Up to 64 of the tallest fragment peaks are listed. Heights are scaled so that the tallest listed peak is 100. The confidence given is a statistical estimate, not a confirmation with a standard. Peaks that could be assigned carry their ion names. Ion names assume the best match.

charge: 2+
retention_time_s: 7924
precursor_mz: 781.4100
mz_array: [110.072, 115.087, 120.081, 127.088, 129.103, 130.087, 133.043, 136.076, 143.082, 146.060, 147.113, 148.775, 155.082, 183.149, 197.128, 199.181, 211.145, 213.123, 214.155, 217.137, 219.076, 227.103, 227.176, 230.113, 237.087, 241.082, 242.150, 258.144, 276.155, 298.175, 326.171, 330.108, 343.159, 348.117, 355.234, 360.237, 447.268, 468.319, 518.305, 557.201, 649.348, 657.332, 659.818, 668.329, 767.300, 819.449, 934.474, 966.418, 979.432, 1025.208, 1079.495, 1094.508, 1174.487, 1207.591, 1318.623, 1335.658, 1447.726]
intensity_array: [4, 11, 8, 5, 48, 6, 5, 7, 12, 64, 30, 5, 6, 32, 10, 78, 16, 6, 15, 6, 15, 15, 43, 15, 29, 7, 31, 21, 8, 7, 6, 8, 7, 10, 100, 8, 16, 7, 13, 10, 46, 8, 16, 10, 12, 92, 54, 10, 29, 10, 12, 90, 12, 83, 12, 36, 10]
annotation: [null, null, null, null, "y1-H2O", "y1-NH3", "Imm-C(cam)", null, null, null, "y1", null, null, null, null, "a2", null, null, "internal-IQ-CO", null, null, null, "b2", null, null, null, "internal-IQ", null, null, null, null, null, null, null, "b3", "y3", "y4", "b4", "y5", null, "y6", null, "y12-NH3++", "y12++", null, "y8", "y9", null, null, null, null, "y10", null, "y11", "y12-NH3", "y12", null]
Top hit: IIQLC(+57.02)DGIMASGRK (confidence 0.90)
Calculated monoisotopic mass: 1560.8116 Da
Error: -3.9 ppm
Share of listed intensity explained: 65%
Source protein: Huntingtin (HTT, P42858)
Location: 1520-1533
Neutral mass: 1560.805 Da
Stretches of unproven order: G7-I8, G12-R13

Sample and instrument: The biological source of the sample is Homo sapiens. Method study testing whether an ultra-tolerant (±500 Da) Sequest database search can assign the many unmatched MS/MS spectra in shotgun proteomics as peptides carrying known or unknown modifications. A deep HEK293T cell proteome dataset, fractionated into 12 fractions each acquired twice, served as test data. Digestion of the proteins employed trypsin. The spectra were recorded with HCD fragmentation.